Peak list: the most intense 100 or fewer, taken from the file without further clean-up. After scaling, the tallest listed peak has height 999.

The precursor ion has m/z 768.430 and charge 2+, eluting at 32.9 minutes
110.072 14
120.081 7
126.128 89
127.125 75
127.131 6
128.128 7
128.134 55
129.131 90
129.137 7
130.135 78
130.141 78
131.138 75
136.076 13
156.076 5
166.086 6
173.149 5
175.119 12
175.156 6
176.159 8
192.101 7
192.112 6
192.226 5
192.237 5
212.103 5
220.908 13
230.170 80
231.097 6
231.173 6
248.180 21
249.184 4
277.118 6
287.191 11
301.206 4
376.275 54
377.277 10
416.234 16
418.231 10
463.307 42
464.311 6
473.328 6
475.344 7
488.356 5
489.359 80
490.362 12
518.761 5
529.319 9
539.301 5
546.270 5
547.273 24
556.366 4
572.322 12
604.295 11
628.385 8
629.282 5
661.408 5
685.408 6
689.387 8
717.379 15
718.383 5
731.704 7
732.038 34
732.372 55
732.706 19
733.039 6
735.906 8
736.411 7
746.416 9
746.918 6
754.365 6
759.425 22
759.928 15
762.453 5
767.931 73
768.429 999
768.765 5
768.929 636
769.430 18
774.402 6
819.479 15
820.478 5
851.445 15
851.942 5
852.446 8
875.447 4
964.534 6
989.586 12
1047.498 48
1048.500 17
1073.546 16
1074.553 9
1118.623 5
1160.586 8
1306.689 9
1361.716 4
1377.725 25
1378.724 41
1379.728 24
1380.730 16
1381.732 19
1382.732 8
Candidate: (tmt)-GMEGLGTGDIK(tmt)
P(correct): 0.99
Other contenders: -
Modified residues: a TMT 6/10/11-plex tag on the N-terminus and a TMT 6/10/11-plex tag on K11; Matched intensity: 79%; Precursor neutral mass: 1534.845 Da
Peak assignments:
- 126.128: tag reporter
- 127.125: tag reporter
- 127.131: tag reporter
- 128.128: tag reporter
- 128.134: tag reporter
- 129.131: tag reporter
- 129.137: tag reporter
- 130.135: tag reporter
- 130.141: tag reporter
- 131.138: tag reporter
- 230.170: intact tag
- 231.173: intact tag isotope
- 287.191: b1
- 376.275: y1
- 377.277: y1 isotope
- 418.231: b2
- 489.359: y2
- 490.362: y2 isotope
- 547.273: b3
- 604.295: b4
- 661.408: y4
- 689.387: a5
- 717.379: b5
- 718.383: b5 isotope
- 759.425: parent-H2O++
- 759.928: parent-H2O++ isotope
- 762.453: y5
- 768.429: parent++
- 768.929: parent++ isotope
- 769.430: parent++ 2nd isotope
- 774.402: b6
- 819.479: y6
- 820.478: y6 isotope
- 875.447: b7
- 989.586: y8
- 1047.498: b9
- 1048.500: b9 isotope
- 1118.623: y9
- 1160.586: b10

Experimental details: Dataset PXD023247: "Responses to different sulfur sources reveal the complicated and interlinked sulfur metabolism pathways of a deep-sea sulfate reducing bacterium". The sample material stems from Oceanidesulfovibrio marinus. The proteins had been digested by trypsin. Run on Q Exactive Plus, fragmented with HCD.